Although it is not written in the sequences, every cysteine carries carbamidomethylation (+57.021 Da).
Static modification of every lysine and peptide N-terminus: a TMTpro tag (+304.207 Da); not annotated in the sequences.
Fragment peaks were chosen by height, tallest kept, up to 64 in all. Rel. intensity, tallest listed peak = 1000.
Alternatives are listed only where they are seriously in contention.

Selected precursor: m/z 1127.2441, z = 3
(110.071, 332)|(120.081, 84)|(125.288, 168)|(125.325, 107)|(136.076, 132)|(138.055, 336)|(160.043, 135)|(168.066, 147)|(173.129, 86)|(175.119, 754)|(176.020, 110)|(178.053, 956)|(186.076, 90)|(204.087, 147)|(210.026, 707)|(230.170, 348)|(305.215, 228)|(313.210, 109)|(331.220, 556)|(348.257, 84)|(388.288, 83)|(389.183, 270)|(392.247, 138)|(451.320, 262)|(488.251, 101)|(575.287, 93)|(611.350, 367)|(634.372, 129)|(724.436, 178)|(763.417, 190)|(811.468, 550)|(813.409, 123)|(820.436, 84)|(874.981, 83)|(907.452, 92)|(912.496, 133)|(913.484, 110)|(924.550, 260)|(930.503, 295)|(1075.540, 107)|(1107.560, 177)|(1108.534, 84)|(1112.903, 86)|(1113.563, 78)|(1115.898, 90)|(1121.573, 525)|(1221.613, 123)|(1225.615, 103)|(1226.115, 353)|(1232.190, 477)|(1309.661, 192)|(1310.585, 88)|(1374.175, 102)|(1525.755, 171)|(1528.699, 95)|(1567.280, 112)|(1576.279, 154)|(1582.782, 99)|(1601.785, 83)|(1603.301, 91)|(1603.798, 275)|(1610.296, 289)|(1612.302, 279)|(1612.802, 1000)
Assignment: SLEEGCQIYLCGTKSDLLEEDRR [good]
Theoretical neutral mass: 3378.7045 Da; Error: +1.8 ppm; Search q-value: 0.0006; Source protein: Ras-related protein Rab-24 (Rab24, P35290)
Labelled peaks: 175.119 [y1] | 331.220 [y2] | 575.287 [y4] | 930.503 [y7] | 392.247 [b1] | 634.372 [b3] | 763.417 [b4] | 820.436 [b5] | 1108.534 [b7] | 1221.613 [b8] | 1225.615 [b16++] | 1603.301 [b22++] | 313.210 [y2-H2O] | 912.496 [y7-H2O] | 913.484 [y7-NH3] | 1121.573 [p-NH3+++] | 136.076 [immonium Y] | 305.215 [intact tag] | 1603.798 [b22++ 13C]

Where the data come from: Species listed for the study: Acyrthosiphon pisum and Mus musculus. Conditions of this sample: material: tissue membrane protein fraction (pooled TMT mix of six tissues); tmt channels: kidney, heart, brain, liver, brown adipose tissue, white adipose tissue (2 replicates each), tissue mixture; extract: SDC-ACE enriched de-palmitoylated peptides; method: TMTpro labelling, high pH RP fractionation, Orbitrap Exploris 480, HCD; fraction: high pH fraction 04. Protease used: trypsin. The fragments were produced by HCD.